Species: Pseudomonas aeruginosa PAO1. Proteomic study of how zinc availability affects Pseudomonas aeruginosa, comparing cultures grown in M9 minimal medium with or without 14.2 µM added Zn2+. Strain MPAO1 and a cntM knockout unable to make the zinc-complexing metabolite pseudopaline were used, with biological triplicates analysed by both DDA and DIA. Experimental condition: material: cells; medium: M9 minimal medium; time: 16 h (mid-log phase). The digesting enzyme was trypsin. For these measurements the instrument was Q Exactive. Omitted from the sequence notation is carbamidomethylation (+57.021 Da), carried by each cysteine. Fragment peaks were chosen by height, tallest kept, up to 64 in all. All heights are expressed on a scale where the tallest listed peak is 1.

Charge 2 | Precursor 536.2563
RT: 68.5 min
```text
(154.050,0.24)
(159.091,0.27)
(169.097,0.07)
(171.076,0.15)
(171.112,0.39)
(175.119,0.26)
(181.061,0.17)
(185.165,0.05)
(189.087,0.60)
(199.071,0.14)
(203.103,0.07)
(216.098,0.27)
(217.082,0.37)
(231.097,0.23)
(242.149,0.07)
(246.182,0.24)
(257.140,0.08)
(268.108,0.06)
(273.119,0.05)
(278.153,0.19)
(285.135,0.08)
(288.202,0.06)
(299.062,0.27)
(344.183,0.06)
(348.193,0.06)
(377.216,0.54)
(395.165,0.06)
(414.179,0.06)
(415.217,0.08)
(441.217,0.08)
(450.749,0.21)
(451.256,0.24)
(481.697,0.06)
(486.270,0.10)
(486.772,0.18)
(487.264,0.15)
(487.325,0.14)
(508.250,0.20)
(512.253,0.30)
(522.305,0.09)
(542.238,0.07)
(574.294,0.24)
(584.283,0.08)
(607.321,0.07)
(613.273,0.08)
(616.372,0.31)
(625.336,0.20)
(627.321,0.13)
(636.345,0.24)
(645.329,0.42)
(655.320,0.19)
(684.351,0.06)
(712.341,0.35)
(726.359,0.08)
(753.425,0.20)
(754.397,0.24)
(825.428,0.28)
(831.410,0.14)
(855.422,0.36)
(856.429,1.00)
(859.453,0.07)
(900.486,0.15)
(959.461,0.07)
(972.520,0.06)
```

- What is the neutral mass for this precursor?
  The value is 1070.498 Da, the product of (m/z − 1.00728) and 2.

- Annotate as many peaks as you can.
  a2 = 189.087, b2-H2O = 199.071, b2 = 217.082, y2 = 278.153, y3 = 441.217, y4 = 512.253, b5-H2O = 542.238, y5 = 625.336, y7 = 855.422

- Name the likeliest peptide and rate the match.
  {"SETEIAYMK": 0.99}
Likely interfering peptide: VAFHEGALVK, charge 2, m/z 535.80; its peaks: b2 = 171.112, y2 = 246.182, y5 = 487.325, b5 = 584.283, b7 = 712.341, y7 = 753.425, b8 = 825.428